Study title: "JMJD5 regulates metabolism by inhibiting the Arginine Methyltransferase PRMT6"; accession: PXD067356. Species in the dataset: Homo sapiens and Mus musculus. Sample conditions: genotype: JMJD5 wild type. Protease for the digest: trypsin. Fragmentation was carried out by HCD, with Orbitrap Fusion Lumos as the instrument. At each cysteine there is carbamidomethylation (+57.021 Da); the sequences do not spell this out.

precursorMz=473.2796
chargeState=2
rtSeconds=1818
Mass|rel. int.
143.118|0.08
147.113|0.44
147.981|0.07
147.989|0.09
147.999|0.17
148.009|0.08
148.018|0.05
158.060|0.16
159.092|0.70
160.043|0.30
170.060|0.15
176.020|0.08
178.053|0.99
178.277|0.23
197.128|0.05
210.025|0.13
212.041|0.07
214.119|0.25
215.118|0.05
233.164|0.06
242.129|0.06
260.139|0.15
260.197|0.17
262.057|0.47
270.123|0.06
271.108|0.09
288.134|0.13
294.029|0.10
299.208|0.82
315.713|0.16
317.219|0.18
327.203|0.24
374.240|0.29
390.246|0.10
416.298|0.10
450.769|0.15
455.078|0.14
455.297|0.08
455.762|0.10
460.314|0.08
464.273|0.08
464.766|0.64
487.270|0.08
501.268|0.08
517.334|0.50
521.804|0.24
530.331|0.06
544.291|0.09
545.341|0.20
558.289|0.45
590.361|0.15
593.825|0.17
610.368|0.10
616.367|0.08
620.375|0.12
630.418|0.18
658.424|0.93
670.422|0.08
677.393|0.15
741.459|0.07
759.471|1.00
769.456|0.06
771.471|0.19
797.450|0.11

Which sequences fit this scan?
1. WTLERLK (99%)

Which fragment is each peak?
147.11 is y1, 159.09 is W immonium, 260.14 is a2, 260.20 is y2, 270.12 is b2-H2O, 288.13 is b2, 416.30 is y3, 464.27 is precursor-H2O^2, 464.77 is precursor-NH3^2, 545.34 is y4, 658.42 is y5, 741.46 is y6-H2O, 759.47 is y6